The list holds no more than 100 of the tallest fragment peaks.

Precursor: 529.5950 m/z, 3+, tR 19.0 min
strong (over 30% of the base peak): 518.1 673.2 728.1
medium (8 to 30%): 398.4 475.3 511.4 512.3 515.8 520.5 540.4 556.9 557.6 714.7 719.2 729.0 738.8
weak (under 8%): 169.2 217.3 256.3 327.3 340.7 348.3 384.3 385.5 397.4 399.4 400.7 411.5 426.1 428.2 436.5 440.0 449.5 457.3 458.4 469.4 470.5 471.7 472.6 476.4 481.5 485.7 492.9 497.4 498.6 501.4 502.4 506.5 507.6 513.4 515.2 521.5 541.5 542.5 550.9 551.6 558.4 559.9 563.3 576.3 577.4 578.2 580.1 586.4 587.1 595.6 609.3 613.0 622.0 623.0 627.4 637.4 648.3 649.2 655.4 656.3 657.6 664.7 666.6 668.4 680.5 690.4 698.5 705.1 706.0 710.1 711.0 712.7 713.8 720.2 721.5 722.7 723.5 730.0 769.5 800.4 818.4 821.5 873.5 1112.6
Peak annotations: b(17)++ 728.1; b(17)-H2O++ 719.2; b(13)++ 556.9; y(5) 475.3; b(5) 398.4; b(7) 540.4; b(6) 469.4; b(4) 327.3; y(5)-H2O 457.3; b(8) 627.4; y(6) 576.3; b(9) 698.5; b(7) isotope 541.5; y(7) 690.4; b(10) 769.5; b(3) 256.3; b(5) isotope 399.4; b(13) 1112.6
Candidate: AALAAAASAAQNTPSGTN (90%)
PTMs: none
Calculated monoisotopic mass: 1585.7696 Da
Precursor error: -4.1 ppm
Matched intensity: 22%
Bonds covered: 12 of 17
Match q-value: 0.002
Termini: one end was not made by the enzyme

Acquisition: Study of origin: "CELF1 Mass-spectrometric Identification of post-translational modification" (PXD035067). Organism(s): Homo sapiens. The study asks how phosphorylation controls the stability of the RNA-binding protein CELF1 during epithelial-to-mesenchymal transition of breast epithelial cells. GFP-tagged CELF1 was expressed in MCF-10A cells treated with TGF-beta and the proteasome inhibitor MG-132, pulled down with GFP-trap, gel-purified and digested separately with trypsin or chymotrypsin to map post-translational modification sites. Experimental condition: strain: MCF-10A; material: cells, GFP-CELF1 immunoprecipitate gel band; genotype: overexpression of GFP-tagged wild-type CELF1; extract: chymotrypsin digest. Proteins were digested with chymotrypsin. The fragmentation method was CID, and the measurements were made on Orbitrap Fusion Lumos. Fragment tolerance: 0.5 m/z.